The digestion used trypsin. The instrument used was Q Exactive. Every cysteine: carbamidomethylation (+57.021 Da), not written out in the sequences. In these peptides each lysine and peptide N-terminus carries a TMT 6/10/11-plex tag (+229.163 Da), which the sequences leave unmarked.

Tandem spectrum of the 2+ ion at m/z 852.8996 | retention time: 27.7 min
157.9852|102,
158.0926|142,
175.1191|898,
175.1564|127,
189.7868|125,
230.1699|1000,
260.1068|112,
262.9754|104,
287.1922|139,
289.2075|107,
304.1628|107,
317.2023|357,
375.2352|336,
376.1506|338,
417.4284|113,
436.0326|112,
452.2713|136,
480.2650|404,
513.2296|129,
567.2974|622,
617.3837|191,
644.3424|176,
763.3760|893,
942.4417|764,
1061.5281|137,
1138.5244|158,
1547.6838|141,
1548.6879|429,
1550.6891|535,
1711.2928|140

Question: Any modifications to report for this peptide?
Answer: Negative.

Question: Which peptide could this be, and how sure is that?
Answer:
1) SYSPYDMQESIR	0.90

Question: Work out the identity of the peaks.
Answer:
m/z 158.09: y1-NH3
m/z 175.12: y1
m/z 230.17: tag ion
m/z 260.11: int(MQ)
m/z 289.21: a1
m/z 317.20: b1
m/z 375.24: y3
m/z 376.15: int(PYD)
m/z 452.27: a2
m/z 480.27: b2
m/z 567.30: b3
m/z 763.38: y6
m/z 942.44: b6
m/z 1138.52: y9